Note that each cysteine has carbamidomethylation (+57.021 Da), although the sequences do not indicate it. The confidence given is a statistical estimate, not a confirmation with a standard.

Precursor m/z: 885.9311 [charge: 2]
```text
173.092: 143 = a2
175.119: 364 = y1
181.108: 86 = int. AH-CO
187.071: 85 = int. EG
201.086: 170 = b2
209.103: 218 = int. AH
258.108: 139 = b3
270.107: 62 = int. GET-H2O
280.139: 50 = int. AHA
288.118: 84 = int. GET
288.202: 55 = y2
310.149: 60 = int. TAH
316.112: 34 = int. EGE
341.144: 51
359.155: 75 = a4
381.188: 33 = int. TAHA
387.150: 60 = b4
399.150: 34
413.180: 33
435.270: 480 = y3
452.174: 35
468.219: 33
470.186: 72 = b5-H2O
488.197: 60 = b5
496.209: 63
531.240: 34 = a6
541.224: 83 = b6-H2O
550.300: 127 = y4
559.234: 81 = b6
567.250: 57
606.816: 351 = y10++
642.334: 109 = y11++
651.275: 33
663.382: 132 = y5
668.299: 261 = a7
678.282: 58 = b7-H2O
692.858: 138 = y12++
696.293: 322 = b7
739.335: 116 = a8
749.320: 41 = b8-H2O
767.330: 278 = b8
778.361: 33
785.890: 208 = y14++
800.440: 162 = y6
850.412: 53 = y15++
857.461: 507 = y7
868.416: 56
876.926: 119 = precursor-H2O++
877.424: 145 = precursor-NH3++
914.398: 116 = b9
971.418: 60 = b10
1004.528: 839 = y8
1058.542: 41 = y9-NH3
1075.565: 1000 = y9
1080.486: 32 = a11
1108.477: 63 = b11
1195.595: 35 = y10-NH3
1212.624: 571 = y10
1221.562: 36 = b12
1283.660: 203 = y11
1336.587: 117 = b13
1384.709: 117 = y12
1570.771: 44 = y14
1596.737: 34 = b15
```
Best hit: AEGETAHAFGHLDFIR
Probability: 99%
Could also be: -
Modified residues: none
Formula: C79H115N23O24
Theoretical neutral mass: 1769.8485 Da
Error: -0.5 ppm
Backbone bonds with an ion: 15 of 15
Neutral mass: 1769.848 Da
Order not fixed by the main ion series: none

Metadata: The sample: organism: Metallosphaera javensis; material: whole cells; treatment: none (host monoculture). The protease used was trypsin. Acquired on Orbitrap Exploris 480 with HCD.